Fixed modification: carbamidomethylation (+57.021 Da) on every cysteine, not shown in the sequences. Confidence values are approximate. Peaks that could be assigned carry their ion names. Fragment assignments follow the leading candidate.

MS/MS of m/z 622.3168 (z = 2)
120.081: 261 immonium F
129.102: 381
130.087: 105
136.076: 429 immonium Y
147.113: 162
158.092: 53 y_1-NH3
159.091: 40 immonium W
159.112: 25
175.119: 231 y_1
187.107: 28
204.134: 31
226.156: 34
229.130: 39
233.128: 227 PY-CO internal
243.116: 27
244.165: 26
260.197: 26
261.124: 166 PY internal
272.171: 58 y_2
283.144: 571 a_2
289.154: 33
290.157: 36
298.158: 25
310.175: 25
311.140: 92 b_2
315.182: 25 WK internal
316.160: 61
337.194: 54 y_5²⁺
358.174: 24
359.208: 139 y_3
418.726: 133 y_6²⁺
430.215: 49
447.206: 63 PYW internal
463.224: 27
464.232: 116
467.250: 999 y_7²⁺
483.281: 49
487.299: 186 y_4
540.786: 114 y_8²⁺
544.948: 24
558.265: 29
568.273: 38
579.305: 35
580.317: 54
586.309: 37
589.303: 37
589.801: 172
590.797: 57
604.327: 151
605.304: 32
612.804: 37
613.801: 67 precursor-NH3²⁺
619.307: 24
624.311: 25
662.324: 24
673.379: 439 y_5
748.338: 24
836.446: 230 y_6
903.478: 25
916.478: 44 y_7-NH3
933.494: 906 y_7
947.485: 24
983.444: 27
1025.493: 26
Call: YFPYWKSPR, 99%
Theoretical neutral mass: 1242.6186 Da
Error: +0.4 ppm
Intensity explained: 71%
Bonds covered: 8 of 8
Precursor neutral mass: 1242.619 Da

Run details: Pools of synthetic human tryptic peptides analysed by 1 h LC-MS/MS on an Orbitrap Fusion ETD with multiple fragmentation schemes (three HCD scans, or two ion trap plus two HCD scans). Conditions of this sample: run type: standard. MS/MS fragmentation: HCD. Source: synthetic peptides.